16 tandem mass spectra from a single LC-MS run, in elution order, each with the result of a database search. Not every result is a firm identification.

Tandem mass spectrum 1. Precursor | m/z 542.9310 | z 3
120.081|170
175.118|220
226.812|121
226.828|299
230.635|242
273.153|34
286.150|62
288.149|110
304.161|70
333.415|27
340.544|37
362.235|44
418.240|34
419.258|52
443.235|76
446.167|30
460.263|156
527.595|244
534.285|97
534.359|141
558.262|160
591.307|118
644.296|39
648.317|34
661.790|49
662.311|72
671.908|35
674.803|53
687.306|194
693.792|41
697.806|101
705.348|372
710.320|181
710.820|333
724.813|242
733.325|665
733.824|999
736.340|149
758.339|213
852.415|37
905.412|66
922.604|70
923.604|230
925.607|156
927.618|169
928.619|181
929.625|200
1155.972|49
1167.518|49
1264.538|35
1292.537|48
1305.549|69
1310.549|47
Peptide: (+304.21)-GGS(+27.99)GNFAEDRER
Estimated probability: 0.90
Other contenders: none close
Modified residues: a TMTpro tag on the N-terminus and formylation on S3
Error: -0.4 ppm
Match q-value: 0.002
Order not fixed by the main ion series: A7-E8
Ions assigned: Imm-F 120.081, y1 175.118, y3^2 230.635, y2-H2O 286.150, y4^2 288.149, y2 304.161, b1 362.235, b2 419.258, y3-NH3 443.235, y3 460.263, b3 534.285, y4-NH3 558.262, b4 591.307, b10^2 662.311, y5-NH3 687.306, b5 705.348, y6-NH3 758.339, b6 852.415, y7-NH3 905.412, b9 1167.518

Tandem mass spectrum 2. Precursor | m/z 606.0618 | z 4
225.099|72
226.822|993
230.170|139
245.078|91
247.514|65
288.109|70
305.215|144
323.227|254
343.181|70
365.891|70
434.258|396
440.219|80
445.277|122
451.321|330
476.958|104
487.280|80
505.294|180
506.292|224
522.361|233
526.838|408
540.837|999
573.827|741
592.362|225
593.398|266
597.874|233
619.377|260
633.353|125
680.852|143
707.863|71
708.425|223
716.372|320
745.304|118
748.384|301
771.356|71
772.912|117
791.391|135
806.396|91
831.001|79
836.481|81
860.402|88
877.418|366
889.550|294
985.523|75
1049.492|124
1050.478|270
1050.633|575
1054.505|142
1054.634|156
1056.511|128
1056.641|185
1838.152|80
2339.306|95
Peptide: (+304.21)-EAQDELAYHSHQN(+0.98)AAK(+304.21)
Estimated probability: 0.98
Other contenders: none close
Modified residues: a TMTpro tag on the N-terminus, deamidation on N13 and a TMTpro tag on K16
Error: -1.5 ppm
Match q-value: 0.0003
Order not fixed by the main ion series: Y8-S10
Ions assigned: cleaved tag 305.215, b1 434.258, y1 451.321, y6^2 487.280, b2 505.294, y2 522.361, y3 593.398, b3 633.353, y9^2 680.852, y10-NH3^2 707.863, y4 708.425, y10^2 716.372, b4 748.384, y11^2 772.912, y5 836.481, b5-NH3 860.402, b5 877.418

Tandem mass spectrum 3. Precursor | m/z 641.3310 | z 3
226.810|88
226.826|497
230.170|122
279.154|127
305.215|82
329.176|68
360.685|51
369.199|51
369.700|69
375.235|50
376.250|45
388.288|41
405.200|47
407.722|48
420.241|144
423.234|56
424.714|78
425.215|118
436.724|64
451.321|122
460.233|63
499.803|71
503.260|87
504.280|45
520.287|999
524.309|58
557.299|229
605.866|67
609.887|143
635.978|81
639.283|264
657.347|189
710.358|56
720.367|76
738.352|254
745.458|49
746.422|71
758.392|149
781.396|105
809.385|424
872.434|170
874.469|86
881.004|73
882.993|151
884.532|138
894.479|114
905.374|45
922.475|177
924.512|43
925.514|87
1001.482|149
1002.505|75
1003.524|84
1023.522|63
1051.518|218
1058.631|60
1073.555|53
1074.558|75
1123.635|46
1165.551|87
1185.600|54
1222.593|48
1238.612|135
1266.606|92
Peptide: (+304.21)-DHYQAQEQLESLR selected as M+1
Estimated probability: 0.85
Other contenders: none close
Modified residues: a TMTpro tag on the N-terminus
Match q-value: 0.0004
Order not fixed by the main ion series: E7-L9, S11-R13
Ions assigned: b2^2 279.154, cleaved tag 305.215, b3^2 360.685, y3 375.235, b1 420.241, b4^2 424.714, b4^2 iso1 425.215, b5^2 460.233, y4 504.280, b2 557.299, b3 720.367, y7 874.469, y9 1073.555, y9 iso1 1074.558

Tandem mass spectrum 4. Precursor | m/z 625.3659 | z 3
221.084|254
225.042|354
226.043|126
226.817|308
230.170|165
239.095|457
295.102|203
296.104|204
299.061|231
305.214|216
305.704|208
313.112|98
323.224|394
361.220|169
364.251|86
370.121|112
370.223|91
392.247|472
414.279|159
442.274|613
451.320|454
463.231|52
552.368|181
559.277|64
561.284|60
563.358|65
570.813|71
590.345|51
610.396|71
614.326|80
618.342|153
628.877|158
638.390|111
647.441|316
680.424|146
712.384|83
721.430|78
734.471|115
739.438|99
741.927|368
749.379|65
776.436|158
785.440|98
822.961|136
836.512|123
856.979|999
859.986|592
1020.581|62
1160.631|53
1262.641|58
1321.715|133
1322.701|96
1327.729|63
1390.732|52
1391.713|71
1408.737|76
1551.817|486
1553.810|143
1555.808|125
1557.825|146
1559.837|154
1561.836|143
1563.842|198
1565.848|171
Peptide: (+304.21)-HPVTPW(+15.99)GVQTK(+304.21)
Estimated probability: 0.60
Other contenders: none close
Ions assigned: cleaved tag 305.214, b4-H2O^2 361.220, b4^2 370.223, a1 414.279, b1 442.274, y1 451.320, y2 552.368, a3 610.396, b3 638.390, y3 680.424, b10^2 712.384, b4-H2O 721.430, b4 739.438, y5 836.512, y6-H2O 1020.581, b9 1322.701

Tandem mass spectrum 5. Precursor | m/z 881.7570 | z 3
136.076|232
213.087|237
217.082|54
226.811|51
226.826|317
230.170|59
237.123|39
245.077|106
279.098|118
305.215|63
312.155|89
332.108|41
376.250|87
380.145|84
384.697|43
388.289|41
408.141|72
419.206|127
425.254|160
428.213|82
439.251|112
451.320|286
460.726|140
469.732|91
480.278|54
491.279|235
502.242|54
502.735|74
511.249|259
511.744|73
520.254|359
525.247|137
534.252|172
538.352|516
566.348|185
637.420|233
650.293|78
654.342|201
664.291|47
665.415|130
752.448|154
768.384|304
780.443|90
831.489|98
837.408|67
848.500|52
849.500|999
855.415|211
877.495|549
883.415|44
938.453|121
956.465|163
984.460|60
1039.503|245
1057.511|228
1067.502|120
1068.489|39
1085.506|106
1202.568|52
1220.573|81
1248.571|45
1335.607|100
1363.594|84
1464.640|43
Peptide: (+304.21)-ADYNSTTYDESS(+27.99)QPDVSK(+304.21)
Estimated probability: 0.45
Other contenders: (+304.21)-ADYNSTTYDES(+27.99)SQPDVSK(+304.21) [0.40]
Ions assigned, assuming the first: Imm-Y 136.076, internal-PD 213.087, internal-ES 217.082, internal-DE 245.077, internal-DY 279.098, cleaved tag 305.215, internal-PDV 312.155, internal-DES 332.108, b1 376.250, internal-TYD 380.145, internal-YDE 408.141, y5^2 425.254, y1 451.320, y6-H2O^2 480.278, b2 491.279, y2 538.352, y3 637.420, b3 654.342, y4 752.448, b4 768.384, y5-H2O 831.489, b5-H2O 837.408, y5 849.500, b5 855.415, b6 956.465, b7-H2O 1039.503, b7 1057.511, y16-NH3^2 1068.489, b8-H2O 1202.568, b8 1220.573, b9 1335.607, b10 1464.640

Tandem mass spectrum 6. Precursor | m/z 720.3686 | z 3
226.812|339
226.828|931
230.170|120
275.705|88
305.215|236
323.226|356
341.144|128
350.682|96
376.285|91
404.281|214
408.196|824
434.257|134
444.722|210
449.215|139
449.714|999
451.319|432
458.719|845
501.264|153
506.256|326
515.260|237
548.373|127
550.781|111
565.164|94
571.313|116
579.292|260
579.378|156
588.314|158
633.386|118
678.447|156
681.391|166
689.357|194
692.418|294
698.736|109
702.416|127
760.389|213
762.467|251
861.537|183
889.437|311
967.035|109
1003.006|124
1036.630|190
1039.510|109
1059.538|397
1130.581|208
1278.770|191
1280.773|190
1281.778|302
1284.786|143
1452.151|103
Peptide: (+304.21)-EHEDTLAGIEATGVT(+27.99)QR
Estimated probability: 0.75
Other contenders: (+304.21)-EHEDTLAGIEAT(+27.99)GVTQR [0.10]
Ions assigned, assuming the first: cleaved tag 305.215, b3^2 350.682, b4^2 408.196, b1 434.257, b5-H2O^2 449.714, b5^2 458.719, b6-H2O^2 506.256, b6^2 515.260, b7^2 550.781, b2 571.313, b8^2 579.292, y5 588.314, y6 689.357, y7 760.389, y8 889.437, y10 1059.538, y11 1130.581

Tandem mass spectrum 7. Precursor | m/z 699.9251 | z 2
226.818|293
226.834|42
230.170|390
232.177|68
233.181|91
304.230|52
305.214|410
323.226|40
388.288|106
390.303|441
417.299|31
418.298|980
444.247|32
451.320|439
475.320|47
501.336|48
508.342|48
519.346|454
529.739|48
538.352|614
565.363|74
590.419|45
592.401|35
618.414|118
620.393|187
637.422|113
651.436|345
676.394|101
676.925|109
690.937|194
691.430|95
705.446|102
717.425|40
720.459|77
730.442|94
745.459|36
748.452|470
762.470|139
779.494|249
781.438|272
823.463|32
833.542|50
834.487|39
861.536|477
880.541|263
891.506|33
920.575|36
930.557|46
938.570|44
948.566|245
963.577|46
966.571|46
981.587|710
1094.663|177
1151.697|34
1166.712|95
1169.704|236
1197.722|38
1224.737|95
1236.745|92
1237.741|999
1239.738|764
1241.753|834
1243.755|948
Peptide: (+304.21)-LTVST(+27.99)GGK(+304.21)
Estimated probability: 0.90
Other contenders: none close
Modified residues: a TMTpro tag on the N-terminus, formylation on T5 and a TMTpro tag on K8
Error: -1.3 ppm
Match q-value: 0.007
Order not fixed by the main ion series: none
Ions assigned: cleaved tag 305.214, a1 390.303, b1 418.298, y1 451.320, b2-H2O 501.336, y2 508.342, b2 519.346, y3 565.363, a3 590.419, b3 618.414, y4-H2O 676.394, b4 705.446, y5 781.438, b5 834.487, b6 891.506

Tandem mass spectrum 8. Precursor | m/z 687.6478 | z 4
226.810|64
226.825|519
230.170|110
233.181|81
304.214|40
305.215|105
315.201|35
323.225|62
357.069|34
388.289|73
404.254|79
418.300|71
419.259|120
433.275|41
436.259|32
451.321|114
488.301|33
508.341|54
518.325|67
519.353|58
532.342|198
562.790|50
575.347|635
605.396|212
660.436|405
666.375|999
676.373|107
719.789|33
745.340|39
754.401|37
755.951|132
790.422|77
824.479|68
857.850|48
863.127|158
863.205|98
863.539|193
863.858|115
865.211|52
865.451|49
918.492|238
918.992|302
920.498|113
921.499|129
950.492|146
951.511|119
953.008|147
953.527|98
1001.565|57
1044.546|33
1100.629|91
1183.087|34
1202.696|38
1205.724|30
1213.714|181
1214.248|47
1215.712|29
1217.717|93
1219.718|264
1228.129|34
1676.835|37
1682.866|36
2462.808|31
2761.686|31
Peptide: (+304.21)-NIPVGS(+27.99)TVHNVEMK(+304.21)PGK(+304.21)
Estimated probability: 0.50
Other contenders: (+304.21)-NIPVGST(+27.99)VHNVEMK(+304.21)PGK(+304.21) [0.35]
Ions assigned, assuming the first: cleaved tag 305.215, b1 419.259, y1 451.321, y2 508.341, y4^2 519.353, b2 532.342, y3 605.396, b10^2 676.373, y8^2 755.951, b12^2 790.422, y9^2 824.479, b7 1001.565, b8 1100.629

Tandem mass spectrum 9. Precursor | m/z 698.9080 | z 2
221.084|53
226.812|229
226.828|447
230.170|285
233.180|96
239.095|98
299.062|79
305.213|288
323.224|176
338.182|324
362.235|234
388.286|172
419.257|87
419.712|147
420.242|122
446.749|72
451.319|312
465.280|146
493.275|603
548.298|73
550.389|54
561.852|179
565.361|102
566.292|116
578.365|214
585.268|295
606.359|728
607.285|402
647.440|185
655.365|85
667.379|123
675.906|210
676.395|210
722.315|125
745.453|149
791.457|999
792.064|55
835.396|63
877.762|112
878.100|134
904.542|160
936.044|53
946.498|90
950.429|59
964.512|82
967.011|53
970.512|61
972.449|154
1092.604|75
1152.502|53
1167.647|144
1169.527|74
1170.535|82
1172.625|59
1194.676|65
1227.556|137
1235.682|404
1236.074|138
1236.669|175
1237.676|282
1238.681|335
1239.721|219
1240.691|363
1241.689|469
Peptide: (+304.21)-GMLPT(+27.99)NK(+304.21)
Estimated probability: 0.90
Other contenders: none close
Modified residues: a TMTpro tag on the N-terminus, formylation on T5 and a TMTpro tag on K7
Error: -1.9 ppm
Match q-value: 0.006
Order not fixed by the main ion series: P4-T5
Ions assigned: cleaved tag 305.213, b1 362.235, y1 451.319, a2 465.280, b2 493.275, y2 565.361, a3 578.365, b3 606.359, y3-H2O 676.395, y4 791.457, y5 904.542, b6 946.498

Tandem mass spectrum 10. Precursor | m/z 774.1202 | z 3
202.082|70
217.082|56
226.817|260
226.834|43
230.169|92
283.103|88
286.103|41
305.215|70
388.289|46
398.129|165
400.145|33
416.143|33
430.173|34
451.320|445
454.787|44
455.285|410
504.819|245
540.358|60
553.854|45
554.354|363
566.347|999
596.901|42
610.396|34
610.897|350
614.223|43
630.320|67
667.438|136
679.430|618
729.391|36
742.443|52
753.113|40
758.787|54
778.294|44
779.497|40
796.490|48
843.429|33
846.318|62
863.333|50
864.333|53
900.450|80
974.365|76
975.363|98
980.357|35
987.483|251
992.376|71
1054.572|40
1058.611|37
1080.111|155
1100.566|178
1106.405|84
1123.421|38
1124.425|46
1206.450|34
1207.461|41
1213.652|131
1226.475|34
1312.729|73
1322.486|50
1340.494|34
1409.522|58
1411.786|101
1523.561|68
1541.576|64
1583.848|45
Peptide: (+304.21)-K(+304.21)GDVVILSGNVAS(+27.99)PATR
Estimated probability: 0.50
Other contenders: (+304.21)-K(+304.21)GDVVILSGNVASPAT(+27.99)R [0.35]
Ions assigned, assuming the first: cleaved tag 305.215, b3^2 455.285, b4^2 504.819, b5^2 554.354, b6^2 610.897, y6 630.320, b7^2 667.438, y7 729.391, b10^2 796.490, y8 843.429, y9 900.450, y10 987.483, y11 1100.566, y12 1213.652, y13 1312.729, y14 1411.786, y16 1583.848

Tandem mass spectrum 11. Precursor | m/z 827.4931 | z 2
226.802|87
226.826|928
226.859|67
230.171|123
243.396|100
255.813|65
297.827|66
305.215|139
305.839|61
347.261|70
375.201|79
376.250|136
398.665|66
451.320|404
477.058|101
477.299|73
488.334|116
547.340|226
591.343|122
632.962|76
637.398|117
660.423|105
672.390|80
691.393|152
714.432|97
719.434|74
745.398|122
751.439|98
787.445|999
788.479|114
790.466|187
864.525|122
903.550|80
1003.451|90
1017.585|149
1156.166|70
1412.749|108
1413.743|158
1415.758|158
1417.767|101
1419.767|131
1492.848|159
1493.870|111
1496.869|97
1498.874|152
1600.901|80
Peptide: (+304.21)-ATVN(+0.98)VLNWK(+304.21)
Estimated probability: 0.95
Other contenders: none close
Modified residues: a TMTpro tag on the N-terminus, deamidation on N4 and a TMTpro tag on K9
Error: -1.8 ppm
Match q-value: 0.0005
Order not fixed by the main ion series: V3-N4
Ions assigned: cleaved tag 305.215, b1 376.250, y1 451.320, b2 477.299, y2 637.398, b4 691.393, y3 751.439, b5 790.466, y4 864.525, b6 903.550, b7 1017.585

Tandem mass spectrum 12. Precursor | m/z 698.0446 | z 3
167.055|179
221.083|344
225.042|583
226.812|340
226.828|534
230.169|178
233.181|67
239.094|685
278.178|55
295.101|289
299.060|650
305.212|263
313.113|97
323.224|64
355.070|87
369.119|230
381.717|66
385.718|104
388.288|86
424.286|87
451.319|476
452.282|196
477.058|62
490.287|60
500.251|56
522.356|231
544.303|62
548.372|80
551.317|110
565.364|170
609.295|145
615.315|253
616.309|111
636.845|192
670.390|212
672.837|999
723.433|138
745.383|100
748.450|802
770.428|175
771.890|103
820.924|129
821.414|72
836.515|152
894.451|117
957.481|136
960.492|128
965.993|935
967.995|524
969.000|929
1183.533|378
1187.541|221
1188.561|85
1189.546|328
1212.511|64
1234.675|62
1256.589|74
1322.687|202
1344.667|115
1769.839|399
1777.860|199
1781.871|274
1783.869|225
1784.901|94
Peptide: not identified

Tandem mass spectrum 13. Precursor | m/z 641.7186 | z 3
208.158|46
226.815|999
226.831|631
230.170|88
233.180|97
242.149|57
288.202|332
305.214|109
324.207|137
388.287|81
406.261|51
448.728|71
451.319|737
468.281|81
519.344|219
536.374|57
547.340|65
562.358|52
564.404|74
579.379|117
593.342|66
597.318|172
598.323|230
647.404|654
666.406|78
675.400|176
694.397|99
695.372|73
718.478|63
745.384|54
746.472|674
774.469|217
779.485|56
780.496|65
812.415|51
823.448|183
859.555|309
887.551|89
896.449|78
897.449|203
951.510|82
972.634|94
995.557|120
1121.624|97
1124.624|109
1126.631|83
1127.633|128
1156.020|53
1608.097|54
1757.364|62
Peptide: (+304.21)-TLQVILQES(+27.99)QK(+304.21)
Estimated probability: 0.85
Other contenders: none close
Modified residues: a TMTpro tag on the N-terminus, formylation on S9 and a TMTpro tag on K11
Error: +0.3 ppm
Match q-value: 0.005
Order not fixed by the main ion series: none
Ions assigned: cleaved tag 305.214, b1 406.261, y1 451.319, b2 519.344, y2 579.379, b3 647.404, y3 694.397, a4 718.478, b4 746.472, y4 823.448, b5 859.555, y5 951.510, b6 972.634

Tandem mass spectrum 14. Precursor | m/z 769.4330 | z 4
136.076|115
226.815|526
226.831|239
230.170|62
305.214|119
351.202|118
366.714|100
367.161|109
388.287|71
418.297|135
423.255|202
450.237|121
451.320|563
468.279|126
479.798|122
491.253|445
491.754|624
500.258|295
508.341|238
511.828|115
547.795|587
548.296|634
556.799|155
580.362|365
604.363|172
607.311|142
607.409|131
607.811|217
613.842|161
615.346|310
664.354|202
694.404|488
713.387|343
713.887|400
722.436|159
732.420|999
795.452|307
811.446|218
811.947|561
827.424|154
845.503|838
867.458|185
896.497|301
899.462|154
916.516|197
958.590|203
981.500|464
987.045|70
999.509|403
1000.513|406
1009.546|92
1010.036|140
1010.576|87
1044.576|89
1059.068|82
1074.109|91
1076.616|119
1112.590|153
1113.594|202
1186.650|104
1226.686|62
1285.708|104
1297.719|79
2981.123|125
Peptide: (+304.21)-IADQLIVGGGIAN(+0.98)TFIAAQGHDVGK(+304.21)
Estimated probability: 0.90
Other contenders: none close
Modified residues: a TMTpro tag on the N-terminus, deamidation on N13 and a TMTpro tag on K25
Error: -0.9 ppm
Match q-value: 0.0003
Order not fixed by the main ion series: A2-D3, V7-I11, A12-I16, G20-H21
Ions assigned: cleaved tag 305.214, b1 418.297, y1 451.320, y2 508.341, b3 604.363, y3 607.409, y4 722.436, b4 732.420, b5 845.503, y14^2 867.458, y6 916.516, b6 958.590, y7 1044.576, y19^2 1059.068, y9 1186.650

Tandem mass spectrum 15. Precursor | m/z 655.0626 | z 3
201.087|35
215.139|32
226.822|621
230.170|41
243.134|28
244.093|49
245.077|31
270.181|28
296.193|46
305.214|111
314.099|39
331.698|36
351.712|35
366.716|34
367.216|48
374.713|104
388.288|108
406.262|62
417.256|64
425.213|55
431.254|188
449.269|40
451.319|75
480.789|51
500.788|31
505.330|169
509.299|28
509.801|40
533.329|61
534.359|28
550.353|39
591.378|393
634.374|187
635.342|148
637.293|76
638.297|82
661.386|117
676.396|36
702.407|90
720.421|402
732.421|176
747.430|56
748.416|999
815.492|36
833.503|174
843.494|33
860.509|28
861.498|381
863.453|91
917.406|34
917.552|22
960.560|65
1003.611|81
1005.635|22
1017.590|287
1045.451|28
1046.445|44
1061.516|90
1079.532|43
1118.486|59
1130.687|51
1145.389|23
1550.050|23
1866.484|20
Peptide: (+304.21)-TVENIVGLIEGT(-18.01)K(+304.21)
Estimated probability: 0.90
Other contenders: none close
Modified residues: a TMTpro tag on the N-terminus, dehydration on T12 and a TMTpro tag on K13
Error: +0.7 ppm
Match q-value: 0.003
Order not fixed by the main ion series: none
Ions assigned: internal-IE-CO 215.139, internal-IE 243.134, internal-EN 244.093, internal-IVG 270.181, y3^2 296.193, cleaved tag 305.214, y4-H2O^2 351.712, b1 406.262, y5^2 417.256, y1 451.319, b2 505.330, y2 534.359, y3 591.378, b3 634.374, y4-H2O 702.407, y4 720.421, b4 748.416, y5-H2O 815.492, y5 833.503, b5-H2O 843.494, b5 861.498, b6 960.560, y7 1003.611, b7 1017.590

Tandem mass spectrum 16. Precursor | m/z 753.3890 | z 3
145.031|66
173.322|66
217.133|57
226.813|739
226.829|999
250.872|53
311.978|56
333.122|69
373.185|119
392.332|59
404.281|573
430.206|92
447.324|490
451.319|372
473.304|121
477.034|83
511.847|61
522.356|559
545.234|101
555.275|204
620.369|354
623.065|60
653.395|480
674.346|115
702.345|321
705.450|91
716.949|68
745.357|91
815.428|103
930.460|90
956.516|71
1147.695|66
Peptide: (+304.21)-VC(+47.98)FIDPFQGM(+15.99)VMAK(+304.21)
Estimated probability: 0.90
Other contenders: none close
Modified residues: a TMTpro tag on the N-terminus, trioxidation on C2, oxidation on M10 and a TMTpro tag on K14
Error: +0.4 ppm
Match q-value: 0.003
Order not fixed by the main ion series: P6-Q8, G9-V11
Ions assigned: internal-QGM(+15.99) 333.122, internal-PFQ 373.185, b1 404.281, internal-PFQG 430.206, y1 451.319, y2 522.356, b2 555.275, y3 653.395, a3 674.346, b3 702.345, b4 815.428, b5 930.460, y6 956.516

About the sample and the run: Proteins were proteolysed with trypsin. Which instrument? Orbitrap Fusion Lumos.